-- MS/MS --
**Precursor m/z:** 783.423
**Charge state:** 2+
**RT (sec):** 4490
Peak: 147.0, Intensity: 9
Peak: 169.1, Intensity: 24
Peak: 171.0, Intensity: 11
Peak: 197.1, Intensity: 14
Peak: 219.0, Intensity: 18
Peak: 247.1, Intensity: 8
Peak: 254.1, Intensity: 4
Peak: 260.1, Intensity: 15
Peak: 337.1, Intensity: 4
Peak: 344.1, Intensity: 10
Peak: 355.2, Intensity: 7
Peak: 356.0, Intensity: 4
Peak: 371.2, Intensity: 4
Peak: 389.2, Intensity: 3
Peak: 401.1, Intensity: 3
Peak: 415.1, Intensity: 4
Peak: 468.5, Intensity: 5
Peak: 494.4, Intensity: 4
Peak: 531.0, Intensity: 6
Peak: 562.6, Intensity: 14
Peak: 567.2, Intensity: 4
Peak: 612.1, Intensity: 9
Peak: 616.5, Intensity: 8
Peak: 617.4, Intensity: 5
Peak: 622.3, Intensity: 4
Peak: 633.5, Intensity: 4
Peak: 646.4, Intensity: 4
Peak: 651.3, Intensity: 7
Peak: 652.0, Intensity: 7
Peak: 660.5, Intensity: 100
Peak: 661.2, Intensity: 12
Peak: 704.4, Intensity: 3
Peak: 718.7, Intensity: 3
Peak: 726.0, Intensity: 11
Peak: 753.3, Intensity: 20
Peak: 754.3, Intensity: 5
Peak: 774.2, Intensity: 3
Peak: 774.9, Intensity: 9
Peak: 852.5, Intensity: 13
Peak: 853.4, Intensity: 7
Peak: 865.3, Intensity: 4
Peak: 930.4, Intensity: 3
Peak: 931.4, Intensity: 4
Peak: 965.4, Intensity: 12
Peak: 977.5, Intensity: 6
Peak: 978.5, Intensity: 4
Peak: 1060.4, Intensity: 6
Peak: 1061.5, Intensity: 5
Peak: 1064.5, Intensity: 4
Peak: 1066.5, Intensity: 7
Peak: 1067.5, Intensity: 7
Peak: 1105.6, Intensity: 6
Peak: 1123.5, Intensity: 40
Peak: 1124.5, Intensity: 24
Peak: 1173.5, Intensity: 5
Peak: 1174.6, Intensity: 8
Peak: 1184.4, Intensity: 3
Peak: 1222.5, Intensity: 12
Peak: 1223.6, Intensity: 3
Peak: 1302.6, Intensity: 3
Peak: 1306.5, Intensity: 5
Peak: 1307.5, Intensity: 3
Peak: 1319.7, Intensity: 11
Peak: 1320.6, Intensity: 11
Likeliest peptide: DMPVGTIVHNIELK [99%]
Mods: none | Formula: C69H116N18O21S | Monoisotopic mass: 1564.8283 Da | Intensity explained: 65% | Backbone bonds with an ion: 12 of 13 | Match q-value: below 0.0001 | From protein: Large ribosomal subunit protein uL2 (rplB, D6GQ69) | Position in protein: 134-147 | Organism: Filifactor alocis | Order taken from the database: H9-N10
Fragment ions: 147.0 y1 +K | 260.1 y2 +L | 389.2 y3 +E | 753.3 y6 +HNI | 852.5 y7 +V | 965.4 y8 +I | 1066.5 y9 +T | 1123.5 y10 +G | 562.6 y10²⁺ | 1222.5 y11 +V | 612.1 y11²⁺ | 1319.7 y12 +P | 660.5 y12²⁺ | 726.0 y13²⁺ +M | 247.1 b2 +DM | 344.1 b3 +P | 1064.5 b10 | 1306.5 b12 +IE | 371.2 y3-H2O | 1105.6 y10-H2O | 1302.6 y12-NH3 | 219.0 a2 | 415.1 a4 | 754.3 y6 isotope | 853.4 y7 isotope | 1124.5 y10 isotope | 1223.6 y11 isotope | 1307.5 b12 isotope | 1320.6 y12 isotope

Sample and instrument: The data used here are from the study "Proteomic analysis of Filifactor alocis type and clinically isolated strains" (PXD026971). Organism: Filifactor alocis. Plate-grown cells (FAA, anaerobic, 3 days) suspended in PBS, digested with PreOmics iST kit; nano-LC C18 (EASY-Spray) 110 min gradient, Orbitrap Fusion DDA, HCD ion trap MS/MS; pooled reference sample for Progenesis label-free quantification. Recorded for this sample: material: cells; medium: fastidious anaerobe agar; time: 3 days; extract: tryptic digest (PreOmics iST). Digest: trypsin. Fragment spectra were generated by HCD and measured on Orbitrap Fusion. Fragment tolerance: 0.5 m/z.